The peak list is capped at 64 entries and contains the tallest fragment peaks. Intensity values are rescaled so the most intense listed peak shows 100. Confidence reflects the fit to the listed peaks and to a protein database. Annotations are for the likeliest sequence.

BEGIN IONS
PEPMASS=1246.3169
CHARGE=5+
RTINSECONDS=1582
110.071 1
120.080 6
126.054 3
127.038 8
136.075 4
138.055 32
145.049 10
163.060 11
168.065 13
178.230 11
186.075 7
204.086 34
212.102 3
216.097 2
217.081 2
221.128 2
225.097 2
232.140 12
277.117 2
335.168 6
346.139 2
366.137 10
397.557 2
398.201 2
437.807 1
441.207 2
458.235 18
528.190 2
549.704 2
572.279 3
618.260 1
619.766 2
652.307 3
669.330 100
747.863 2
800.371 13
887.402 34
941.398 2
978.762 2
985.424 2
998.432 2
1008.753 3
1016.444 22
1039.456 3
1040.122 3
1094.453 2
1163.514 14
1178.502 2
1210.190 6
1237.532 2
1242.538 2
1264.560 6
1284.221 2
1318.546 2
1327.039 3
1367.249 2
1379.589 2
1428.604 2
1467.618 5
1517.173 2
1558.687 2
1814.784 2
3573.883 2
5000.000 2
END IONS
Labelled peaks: none
Assignment: no reliable match

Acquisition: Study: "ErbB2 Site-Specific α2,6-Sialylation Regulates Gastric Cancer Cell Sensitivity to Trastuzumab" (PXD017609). The sample was taken from Homo sapiens. The sample: material: ErbB2 immunoprecipitate, gel band. The protease here was trypsin. Data were collected with HCD fragmentation on Orbitrap Fusion.